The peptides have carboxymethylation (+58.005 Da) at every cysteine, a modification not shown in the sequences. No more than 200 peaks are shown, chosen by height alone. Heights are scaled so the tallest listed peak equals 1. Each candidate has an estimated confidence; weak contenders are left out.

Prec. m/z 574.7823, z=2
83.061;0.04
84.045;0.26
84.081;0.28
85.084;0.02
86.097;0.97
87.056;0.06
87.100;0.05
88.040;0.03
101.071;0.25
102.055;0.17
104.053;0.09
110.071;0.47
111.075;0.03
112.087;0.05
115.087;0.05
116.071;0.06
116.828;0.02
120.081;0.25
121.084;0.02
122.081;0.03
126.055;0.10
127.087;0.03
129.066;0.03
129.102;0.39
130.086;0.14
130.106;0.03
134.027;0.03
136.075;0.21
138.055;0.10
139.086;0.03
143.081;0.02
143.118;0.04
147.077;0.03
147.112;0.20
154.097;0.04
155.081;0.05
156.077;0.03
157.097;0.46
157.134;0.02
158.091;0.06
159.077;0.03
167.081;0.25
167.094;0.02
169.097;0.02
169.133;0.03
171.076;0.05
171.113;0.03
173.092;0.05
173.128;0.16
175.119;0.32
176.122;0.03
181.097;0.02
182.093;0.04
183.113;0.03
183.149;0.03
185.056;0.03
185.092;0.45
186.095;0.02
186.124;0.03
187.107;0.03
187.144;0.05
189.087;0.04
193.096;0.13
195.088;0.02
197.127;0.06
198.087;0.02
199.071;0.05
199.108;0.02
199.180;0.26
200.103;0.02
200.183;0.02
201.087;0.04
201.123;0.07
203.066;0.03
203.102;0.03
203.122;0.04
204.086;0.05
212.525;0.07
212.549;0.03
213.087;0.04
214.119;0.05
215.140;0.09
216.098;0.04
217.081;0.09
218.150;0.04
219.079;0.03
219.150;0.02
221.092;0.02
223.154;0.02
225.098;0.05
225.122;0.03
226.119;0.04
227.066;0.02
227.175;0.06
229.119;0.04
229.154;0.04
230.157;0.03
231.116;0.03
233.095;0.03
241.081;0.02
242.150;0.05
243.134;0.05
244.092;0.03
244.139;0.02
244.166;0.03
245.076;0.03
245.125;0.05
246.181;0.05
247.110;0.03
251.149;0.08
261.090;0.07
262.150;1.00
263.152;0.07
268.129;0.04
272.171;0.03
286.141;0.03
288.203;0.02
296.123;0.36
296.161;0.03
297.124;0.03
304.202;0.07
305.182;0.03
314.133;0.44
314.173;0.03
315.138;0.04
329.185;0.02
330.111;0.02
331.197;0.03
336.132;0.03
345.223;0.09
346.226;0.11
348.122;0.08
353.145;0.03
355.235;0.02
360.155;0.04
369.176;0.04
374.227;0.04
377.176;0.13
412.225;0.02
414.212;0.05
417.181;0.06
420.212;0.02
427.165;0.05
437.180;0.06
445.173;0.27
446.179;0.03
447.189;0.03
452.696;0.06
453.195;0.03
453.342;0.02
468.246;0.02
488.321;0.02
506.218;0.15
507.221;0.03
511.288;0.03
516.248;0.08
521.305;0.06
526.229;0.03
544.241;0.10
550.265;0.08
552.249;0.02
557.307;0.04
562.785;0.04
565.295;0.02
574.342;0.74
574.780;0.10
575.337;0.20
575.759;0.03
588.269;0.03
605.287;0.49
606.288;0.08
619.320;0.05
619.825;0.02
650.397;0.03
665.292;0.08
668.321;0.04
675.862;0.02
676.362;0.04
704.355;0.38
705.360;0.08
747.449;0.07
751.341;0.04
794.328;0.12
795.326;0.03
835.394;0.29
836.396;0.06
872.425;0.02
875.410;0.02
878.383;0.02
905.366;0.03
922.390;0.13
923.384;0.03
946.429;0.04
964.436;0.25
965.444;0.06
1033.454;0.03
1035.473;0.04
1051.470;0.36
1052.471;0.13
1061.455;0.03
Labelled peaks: 175.12 [y1]; 336.13 [y2]; 437.18 [y3]; 550.27 [y4]; 665.29 [y5]; 794.33 [y6]; 922.39 [y7]; 1035.47 [y8]; 227.18 [b2]; 355.24 [b3]; 158.09 [y1-NH3]; 905.37 [y7-NH3]; 452.70 [y7-H2O(2+)]; 199.18 [a2]; 574.78 [precursor(2+)]; 84.05 [immonium E-H2O]; 86.10 [immonium L/I]; 88.04 [immonium D]; 101.07 [immonium Q]; 102.06 [immonium E]; 112.09 [immonium R-NH3]; 87.10 [immonium L/I M+1]; 176.12 [y1 M+1]; 200.18 [a2 M+1]; 453.20 [y7-H2O(2+) M+1]; 795.33 [y6 M+1]
Assignment: ILQEDLTCR
Match probability: 99%
Formula: C47H81N13O18S
Theoretical neutral mass: 1147.5543 Da
Precursor error: -3.7 ppm
Bonds covered: 8 of 8
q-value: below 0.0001
Organism: Callithrix jacchus

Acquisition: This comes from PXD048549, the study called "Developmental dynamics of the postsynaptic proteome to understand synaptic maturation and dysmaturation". Species in the dataset: Callithrix jacchus and Mus musculus. Experimental condition: health: normal; time: adult; extract: postsynaptic density fraction. The protease here was trypsin. Recorded with HCD fragmentation (instrument: Q Exactive HF-X).